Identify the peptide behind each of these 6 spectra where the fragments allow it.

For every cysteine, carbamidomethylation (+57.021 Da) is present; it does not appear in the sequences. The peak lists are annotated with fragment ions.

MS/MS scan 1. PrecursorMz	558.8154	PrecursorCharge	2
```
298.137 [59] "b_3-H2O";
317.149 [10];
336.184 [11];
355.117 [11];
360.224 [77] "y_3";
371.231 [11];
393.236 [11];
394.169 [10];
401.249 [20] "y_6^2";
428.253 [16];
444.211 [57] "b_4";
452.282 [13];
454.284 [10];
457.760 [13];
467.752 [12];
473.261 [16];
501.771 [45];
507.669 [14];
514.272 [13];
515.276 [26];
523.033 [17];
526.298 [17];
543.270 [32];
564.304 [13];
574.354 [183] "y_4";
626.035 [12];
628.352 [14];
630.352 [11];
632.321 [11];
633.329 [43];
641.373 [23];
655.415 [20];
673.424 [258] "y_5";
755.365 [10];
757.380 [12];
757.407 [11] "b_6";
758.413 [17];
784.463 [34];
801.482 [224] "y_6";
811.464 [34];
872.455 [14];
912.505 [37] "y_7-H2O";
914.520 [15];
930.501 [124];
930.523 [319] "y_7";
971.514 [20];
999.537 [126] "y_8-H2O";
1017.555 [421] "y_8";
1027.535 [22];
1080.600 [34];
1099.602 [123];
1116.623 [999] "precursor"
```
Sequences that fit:
- VSEQVK[hydroxyisobutyryl]NVK: 0.90
Formula: C48H85N13O17 | Calculated monoisotopic mass: 1115.6186 Da | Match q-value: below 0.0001

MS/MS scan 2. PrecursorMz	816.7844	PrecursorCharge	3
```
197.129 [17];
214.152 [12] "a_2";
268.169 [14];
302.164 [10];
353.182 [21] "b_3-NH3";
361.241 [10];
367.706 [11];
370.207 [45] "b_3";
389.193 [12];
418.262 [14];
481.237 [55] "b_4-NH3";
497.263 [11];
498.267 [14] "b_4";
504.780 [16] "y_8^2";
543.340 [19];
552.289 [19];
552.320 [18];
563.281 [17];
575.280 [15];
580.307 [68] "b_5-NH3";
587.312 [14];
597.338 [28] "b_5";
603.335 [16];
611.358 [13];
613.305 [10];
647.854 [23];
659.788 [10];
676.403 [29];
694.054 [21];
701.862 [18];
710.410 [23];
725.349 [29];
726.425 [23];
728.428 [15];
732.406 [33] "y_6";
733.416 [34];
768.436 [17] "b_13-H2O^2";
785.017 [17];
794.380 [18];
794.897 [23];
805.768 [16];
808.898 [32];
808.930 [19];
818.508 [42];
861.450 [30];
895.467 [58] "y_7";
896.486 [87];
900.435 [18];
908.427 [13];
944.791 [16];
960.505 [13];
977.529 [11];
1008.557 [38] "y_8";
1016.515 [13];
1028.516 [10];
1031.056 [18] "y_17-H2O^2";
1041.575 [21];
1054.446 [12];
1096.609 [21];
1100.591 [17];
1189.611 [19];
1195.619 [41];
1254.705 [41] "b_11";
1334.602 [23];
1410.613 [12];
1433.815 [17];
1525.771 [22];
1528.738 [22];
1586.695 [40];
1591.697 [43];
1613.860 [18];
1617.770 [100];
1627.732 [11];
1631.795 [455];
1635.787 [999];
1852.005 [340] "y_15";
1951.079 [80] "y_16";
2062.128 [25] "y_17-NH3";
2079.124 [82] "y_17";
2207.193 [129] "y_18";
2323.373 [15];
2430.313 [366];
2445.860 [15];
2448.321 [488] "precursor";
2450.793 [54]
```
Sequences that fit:
- QLQQVGTVSK[hydroxyisobutyryl]VWIYPIKSCK: 0.35

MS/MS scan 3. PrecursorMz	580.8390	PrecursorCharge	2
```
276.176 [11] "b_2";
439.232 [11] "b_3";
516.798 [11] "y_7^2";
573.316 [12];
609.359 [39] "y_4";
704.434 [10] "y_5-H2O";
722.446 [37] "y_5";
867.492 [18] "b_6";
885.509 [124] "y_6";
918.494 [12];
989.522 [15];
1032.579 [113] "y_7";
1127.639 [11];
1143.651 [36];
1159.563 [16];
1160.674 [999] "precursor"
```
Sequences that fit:
- KFYITK[hydroxyisobutyryl]FK: 0.85
Formula: C59H89N11O13 | Calculated monoisotopic mass: 1159.6641 Da | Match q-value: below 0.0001

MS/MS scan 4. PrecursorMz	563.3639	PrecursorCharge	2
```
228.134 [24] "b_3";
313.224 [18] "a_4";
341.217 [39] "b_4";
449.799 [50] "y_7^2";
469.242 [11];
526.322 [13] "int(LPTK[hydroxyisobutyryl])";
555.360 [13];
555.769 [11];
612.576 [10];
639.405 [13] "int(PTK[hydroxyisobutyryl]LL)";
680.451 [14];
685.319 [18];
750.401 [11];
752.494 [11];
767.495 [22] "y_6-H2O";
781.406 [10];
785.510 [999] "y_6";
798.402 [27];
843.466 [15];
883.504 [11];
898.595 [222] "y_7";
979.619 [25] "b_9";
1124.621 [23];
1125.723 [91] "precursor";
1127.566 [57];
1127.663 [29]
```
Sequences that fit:
- AGVLPTK[hydroxyisobutyryl]LLK: 0.35

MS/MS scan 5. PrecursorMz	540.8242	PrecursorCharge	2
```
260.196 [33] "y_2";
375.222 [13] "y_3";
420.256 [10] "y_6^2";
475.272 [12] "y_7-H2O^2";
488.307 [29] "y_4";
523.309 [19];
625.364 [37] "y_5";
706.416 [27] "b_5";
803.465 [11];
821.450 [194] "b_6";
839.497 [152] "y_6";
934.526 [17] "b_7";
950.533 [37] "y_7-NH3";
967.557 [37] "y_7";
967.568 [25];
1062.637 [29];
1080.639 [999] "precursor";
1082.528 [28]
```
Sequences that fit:
- LQK[hydroxyisobutyryl]HLDLK: 0.90
Formula: C49H85N13O14 | Calculated monoisotopic mass: 1079.6339 Da | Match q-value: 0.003

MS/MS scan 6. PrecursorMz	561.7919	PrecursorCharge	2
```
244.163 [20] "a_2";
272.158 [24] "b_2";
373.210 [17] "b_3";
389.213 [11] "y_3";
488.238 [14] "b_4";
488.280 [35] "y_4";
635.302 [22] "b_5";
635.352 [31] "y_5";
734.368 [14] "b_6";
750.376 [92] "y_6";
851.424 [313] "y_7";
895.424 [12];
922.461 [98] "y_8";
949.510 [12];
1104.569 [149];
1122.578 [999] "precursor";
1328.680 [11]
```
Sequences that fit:
- K[Lactyl]ATDFVVDR: 0.90
Formula: C49H79N13O17 | Calculated monoisotopic mass: 1121.5717 Da | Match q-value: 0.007

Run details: The sample originates from Mus musculus. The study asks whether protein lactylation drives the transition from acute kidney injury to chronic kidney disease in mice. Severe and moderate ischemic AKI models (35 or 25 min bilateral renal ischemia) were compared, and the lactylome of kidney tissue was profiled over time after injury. Protein cleavage by trypsin. Spectra were acquired on timsTOF Pro. Processing: isotope clusters collapsed and converted to charge 1; other peaks left as measured.